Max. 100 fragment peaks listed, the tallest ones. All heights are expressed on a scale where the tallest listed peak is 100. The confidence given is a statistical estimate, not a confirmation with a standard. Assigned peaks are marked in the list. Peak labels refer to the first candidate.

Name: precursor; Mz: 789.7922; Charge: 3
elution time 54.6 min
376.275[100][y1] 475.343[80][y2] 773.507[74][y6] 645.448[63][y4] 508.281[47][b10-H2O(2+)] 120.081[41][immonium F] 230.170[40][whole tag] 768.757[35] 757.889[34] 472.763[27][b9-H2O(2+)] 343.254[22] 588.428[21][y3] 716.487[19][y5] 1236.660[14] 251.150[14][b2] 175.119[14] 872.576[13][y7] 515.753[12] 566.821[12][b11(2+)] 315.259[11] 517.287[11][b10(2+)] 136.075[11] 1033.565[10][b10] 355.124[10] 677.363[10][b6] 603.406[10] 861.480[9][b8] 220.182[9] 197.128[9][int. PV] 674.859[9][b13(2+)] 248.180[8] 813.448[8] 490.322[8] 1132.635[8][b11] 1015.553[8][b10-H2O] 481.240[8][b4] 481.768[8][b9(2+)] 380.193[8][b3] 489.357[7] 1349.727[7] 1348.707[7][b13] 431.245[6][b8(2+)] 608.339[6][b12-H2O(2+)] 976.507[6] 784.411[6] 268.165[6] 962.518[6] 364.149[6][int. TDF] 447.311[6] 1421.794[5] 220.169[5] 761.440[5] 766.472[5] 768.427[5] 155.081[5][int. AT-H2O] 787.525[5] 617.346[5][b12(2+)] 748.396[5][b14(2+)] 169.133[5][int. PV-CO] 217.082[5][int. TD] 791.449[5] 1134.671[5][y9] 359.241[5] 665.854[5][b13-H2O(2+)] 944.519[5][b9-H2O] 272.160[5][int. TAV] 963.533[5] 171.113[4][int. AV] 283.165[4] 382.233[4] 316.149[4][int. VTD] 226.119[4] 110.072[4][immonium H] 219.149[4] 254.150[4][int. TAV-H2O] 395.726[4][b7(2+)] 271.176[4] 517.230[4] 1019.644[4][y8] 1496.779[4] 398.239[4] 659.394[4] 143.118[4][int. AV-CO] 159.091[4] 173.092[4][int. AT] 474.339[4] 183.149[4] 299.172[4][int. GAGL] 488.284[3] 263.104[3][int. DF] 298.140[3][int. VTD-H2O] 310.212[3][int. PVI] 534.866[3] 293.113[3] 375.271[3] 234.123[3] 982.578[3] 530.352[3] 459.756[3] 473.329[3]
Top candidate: IHETPVIATAVTDFVGAGLVK[+229.1629]
Certainty: 0.99
Modified residues: a TMT 6/10/11-plex tag on K21
Elemental formula: C106[13C]4H180N25[15N]O31
Theoretical neutral mass: 2366.3412 Da
Cleavages seen: 18 of 20
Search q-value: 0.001
Neutral mass: 2366.355 Da

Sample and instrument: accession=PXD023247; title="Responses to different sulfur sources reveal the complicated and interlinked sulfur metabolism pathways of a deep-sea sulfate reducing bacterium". Organism(s): Oceanidesulfovibrio marinus. Experimental condition: run type: fraction series; strain: CS1; material: cells. The digestion used trypsin. Spectra from Q Exactive Plus, fragmentation method HCD.